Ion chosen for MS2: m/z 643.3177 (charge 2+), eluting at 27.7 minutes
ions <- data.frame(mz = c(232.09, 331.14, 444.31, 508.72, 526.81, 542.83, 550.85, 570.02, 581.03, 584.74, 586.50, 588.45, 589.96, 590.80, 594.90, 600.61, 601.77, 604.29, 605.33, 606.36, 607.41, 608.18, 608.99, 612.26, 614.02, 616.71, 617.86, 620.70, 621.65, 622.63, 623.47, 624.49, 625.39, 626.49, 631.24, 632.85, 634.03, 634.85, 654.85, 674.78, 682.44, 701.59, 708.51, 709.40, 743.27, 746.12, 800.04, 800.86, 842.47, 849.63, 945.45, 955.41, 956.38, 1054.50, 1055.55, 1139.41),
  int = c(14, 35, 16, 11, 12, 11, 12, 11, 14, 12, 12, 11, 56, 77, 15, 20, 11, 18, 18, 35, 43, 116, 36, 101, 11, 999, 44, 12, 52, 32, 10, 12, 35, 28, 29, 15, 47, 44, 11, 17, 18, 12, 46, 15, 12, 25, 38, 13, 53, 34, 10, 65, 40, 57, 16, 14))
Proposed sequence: AC[Carbamidomethyl]VIC[Carbamidomethyl]TGTYLK
Estimated probability: 0.99
Also possible: nothing close
Mods: carbamidomethylation on C2 and carbamidomethylation on C5; Backbone bonds with an ion: 4 of 10; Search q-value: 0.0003; Protein match: tRNA uridine 5-carboxymethylaminomethyl modification enzyme MnmG (mnmG, A0AAC9QS12); Protein positions: 151-161; Residues the ladder does not order: C5-K11
Peak annotations:
331.14	b3
608.18	y10^2
842.47	y7
955.41	y8
956.38	y8 iso1
1054.50	y9
1055.55	y9 iso1

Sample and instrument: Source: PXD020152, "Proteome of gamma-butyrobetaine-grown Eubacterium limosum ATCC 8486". The sample analysed here came from Eubacterium limosum. Recorded for this sample: strain: ATCC 8486; genome: CP019962.1; material: cells; treatment: gamma-butyrobetaine as growth substrate; dose: 50 mM; medium: defined anaerobic low salt medium. Enzymatic digestion was performed using trypsin. Mass spectrometer: Orbitrap Fusion. The fragment scans are low resolution (about ±0.5 m/z).